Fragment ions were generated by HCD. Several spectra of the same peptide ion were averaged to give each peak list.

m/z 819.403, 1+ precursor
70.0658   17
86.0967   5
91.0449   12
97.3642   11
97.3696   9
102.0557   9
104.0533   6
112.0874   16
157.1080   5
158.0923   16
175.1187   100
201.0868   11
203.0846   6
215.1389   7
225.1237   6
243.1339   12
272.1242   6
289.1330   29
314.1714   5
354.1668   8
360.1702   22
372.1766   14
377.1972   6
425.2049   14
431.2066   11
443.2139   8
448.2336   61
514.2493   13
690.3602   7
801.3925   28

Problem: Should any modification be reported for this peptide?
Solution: No, nothing to report.

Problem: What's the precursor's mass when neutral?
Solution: 818.396 Da, from (m/z − 1.00728) × 1.

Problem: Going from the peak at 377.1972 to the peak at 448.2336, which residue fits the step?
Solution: Spacing 71.0364 -> alanine (A), residue mass 71.0371.

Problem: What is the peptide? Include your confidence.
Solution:
1. ELEAAMR	0.99

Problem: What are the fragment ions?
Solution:
immonium L/I 86.0967
a1 102.0557
immonium M 104.0533
immonium R-NH3 112.0874
y1-H2O 157.1080
y1 175.1187
EA internal 201.0868
AM internal 203.0846
a2 215.1389
b2 243.1339
EAA internal 272.1242
LEA internal 314.1714
b3 372.1766
y3 377.1972
b4-H2O 425.2049
y4-NH3 431.2066
b4 443.2139
y4 448.2336
b5 514.2493
y6 690.3602
p-H2O 801.3925

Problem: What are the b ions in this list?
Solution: b2, b3, b4 and b5.

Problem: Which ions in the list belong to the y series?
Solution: y1, y3, y4 and y6.